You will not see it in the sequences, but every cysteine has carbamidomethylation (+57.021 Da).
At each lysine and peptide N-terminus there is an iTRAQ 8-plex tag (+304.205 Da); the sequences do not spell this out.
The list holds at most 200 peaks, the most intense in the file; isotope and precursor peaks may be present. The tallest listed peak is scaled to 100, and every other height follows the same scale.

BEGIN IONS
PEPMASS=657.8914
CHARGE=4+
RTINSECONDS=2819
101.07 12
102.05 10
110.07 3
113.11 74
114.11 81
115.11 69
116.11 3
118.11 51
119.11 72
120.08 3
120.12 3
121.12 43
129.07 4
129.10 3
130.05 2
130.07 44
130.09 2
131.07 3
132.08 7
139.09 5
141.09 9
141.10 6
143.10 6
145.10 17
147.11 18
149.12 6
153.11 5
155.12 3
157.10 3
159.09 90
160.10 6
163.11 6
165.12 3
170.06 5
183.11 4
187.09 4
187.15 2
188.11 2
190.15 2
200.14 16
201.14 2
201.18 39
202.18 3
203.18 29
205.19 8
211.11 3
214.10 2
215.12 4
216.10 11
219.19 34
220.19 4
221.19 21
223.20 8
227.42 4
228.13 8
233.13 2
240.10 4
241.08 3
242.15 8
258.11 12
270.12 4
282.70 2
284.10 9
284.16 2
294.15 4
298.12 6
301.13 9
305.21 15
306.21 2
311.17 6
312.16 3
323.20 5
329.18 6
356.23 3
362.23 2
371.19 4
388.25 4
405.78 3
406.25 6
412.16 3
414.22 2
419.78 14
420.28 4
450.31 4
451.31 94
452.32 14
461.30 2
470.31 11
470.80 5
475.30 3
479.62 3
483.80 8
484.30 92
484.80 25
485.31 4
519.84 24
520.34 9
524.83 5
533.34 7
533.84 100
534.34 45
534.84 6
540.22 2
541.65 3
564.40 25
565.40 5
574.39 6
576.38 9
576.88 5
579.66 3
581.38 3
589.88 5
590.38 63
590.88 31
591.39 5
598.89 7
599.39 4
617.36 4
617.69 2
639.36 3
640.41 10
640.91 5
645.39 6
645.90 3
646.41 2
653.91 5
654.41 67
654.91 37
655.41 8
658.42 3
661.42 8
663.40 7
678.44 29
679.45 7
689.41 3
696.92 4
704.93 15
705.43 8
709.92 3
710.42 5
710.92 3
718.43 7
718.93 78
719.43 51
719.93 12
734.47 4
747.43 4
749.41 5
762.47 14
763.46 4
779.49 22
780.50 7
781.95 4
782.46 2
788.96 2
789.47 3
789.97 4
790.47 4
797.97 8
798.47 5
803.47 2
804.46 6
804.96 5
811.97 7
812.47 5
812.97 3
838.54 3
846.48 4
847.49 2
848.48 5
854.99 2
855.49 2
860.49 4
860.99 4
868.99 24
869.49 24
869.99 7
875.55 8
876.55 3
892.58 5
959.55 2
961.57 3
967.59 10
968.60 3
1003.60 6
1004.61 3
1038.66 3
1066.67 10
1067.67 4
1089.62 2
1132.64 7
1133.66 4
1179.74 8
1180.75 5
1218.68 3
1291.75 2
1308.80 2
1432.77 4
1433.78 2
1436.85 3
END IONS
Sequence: TKEVIQEWNLTNIK
Assignment confidence: 99%
Modified residues: only the fixed ones | Molecular formula: C98[13C]21H198N29[15N]3O33 | Calculated monoisotopic mass: 2627.5415 Da | Intensity explained: 69% | Bonds covered: 13 of 13 | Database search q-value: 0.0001 | Neutral mass: 2627.536 Da | Order taken from the database: none
Identified fragments: 533.84 b4++ | 451.31 y1+ | 484.30 b3++ | 159.09 imm. W | 114.11 tag reporter | 718.93 b7++ | 113.11 tag reporter | 119.11 tag reporter | 115.11 tag reporter | 654.41 b6++ | 590.38 b5++ | 118.11 tag reporter | 719.43 b7++ M+1 | 534.34 b4++ M+1 | 121.12 tag reporter | 654.91 b6++ M+1 | 590.88 b5++ M+1 | 678.44 y3+ | 484.80 b3++ M+1 | 564.40 y2+ | 869.49 b9++ M+1 | 868.99 b9++ | 779.49 y4+ | 200.14 int. NL-CO | 305.21 tag ion | 419.78 b2++ | 762.47 y4-NH3+ | 452.32 y1+ M+1 | 101.07 imm. Q | 719.93 b7++ M+2 | 258.11 int. QE | 216.10 int. TN | 967.59 b3+ | 1066.67 b4+ | 102.05 imm. E | 301.13 int. WN | 875.55 y5-NH3+ | 661.42 y3-NH3+ | 655.41 b6++ M+2 | 1179.74 b5+ | 242.15 int. IQ | 228.13 int. NL | 811.97 b8++ | 780.50 y4+ M+1 | 869.99 b9++ M+2 | 679.45 y3+ M+1 | 160.10 imm. W M+1 | 534.84 b4++ M+2 | 406.25 b1+ | 710.42 b7-NH3++ | 892.58 y5+ | 524.83 b4-H2O++ | 565.40 y2+ M+1 | 812.47 b8++ M+1 | 1180.75 b5+ M+1 | 485.31 b3++ M+2 | 763.46 y4-NH3+ M+1 | 240.10 int. QE-H2O | 1067.67 b4+ M+1 | 1432.77 y9-NH3+ | 371.19 int. IQE | 420.28 b2++ M+1 | 709.92 b7-H2O++ | 876.55 y5-NH3+ M+1 | 475.30 b3-H2O++ | 116.11 tag reporter | 1436.85 b7+ | 581.38 b5-H2O++ | 812.97 b8++ M+2 | 120.12 tag reporter | 710.92 b7-NH3++ M+1 | 968.60 b3+ M+1 | 282.70 y2++ | 1433.78 y9-NH3+ M+1 | 201.14 int. NL-CO M+1 | 1089.62 b13++ | 306.21 tag ion M+1

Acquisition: organism=Capra hircus. The sample: strain: Anhui white goat; material: ovary; itraq mix: prepubertal and pubertal ovaries. Digestion: trypsin. MS/MS acquired on Q Exactive HF.